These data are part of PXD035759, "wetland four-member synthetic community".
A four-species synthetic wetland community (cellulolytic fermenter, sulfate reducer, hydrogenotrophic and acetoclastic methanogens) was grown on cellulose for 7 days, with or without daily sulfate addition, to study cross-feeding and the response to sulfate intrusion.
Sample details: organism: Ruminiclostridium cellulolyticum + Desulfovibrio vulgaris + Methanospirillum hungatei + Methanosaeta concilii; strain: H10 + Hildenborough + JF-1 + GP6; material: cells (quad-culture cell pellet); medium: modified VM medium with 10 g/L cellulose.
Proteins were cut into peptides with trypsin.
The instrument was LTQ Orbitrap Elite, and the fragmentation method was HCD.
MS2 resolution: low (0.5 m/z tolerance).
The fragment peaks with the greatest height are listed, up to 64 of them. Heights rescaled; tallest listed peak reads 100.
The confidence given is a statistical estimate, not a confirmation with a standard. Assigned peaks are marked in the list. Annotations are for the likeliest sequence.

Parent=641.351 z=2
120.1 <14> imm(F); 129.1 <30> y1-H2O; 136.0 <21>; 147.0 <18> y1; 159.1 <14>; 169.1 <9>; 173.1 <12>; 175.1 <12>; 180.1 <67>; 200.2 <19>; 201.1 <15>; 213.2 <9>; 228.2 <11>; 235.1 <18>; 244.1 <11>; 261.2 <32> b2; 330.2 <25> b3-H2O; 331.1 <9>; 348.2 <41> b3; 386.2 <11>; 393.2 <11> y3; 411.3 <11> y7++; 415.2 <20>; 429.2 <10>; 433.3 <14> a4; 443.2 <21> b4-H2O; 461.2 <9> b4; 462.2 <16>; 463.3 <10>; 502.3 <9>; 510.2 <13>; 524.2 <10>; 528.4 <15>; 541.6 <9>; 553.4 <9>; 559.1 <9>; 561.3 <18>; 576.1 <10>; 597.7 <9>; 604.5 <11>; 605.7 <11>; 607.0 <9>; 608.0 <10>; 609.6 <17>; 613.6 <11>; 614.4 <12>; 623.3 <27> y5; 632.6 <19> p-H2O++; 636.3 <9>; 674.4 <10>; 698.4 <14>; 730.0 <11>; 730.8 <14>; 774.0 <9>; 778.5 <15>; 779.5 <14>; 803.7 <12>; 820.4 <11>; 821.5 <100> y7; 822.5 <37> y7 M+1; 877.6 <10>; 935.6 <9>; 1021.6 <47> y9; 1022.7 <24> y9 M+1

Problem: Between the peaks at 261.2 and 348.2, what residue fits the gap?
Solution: It works out to 87.0, which fits serine (S) (residue mass 87.0).

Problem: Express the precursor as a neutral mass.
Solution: With 1.00728 as the proton mass, (m/z − 1.00728) × 2 = 1280.687 Da.

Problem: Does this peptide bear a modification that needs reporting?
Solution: Yes, the peptide bears oxidation on M2.

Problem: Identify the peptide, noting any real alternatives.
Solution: {"IM[Oxidation]SIPTVMVFK": 0.99}

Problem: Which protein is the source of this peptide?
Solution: Thioredoxin (Ccel_2211, B8I4P9, Ruminiclostridium cellulolyticum), residues 73 to 83.

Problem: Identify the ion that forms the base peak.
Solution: m/z 821.5, ion y7, the last 7 residues (PTVMVFK), charge 1+.

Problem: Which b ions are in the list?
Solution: b2, b3 and b4.

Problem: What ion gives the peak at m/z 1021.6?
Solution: Assignment for m/z 1021.6: y9, i.e. the last 9 residues (SIPTVMVFK), charge 1+.